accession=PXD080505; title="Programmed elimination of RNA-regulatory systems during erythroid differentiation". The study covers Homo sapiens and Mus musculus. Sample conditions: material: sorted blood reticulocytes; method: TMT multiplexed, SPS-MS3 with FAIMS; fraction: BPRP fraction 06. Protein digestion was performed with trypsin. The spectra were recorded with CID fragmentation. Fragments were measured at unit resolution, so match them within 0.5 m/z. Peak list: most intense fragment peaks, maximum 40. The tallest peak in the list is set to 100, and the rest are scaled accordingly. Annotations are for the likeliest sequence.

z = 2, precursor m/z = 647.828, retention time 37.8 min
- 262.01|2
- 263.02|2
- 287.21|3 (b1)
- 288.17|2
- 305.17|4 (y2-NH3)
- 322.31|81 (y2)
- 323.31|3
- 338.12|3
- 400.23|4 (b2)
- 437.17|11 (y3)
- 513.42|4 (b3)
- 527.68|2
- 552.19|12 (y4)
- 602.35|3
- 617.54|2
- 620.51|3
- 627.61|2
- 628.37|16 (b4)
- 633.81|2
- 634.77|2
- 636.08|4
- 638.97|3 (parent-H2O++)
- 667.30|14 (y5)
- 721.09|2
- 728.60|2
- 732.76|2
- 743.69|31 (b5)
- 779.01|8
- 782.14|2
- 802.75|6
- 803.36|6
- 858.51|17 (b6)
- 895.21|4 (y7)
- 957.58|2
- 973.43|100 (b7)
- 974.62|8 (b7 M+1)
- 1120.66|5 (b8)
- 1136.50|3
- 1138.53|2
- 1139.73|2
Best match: (+229.16)-GIIDDDDFR - very high
PTMs: a TMT 6/10/11-plex tag on the N-terminus
Formula: C53[13C]4H88N13[15N]O20
Bonds covered: 8 of 8
Species: Mus musculus
Order not shown by the fragments: none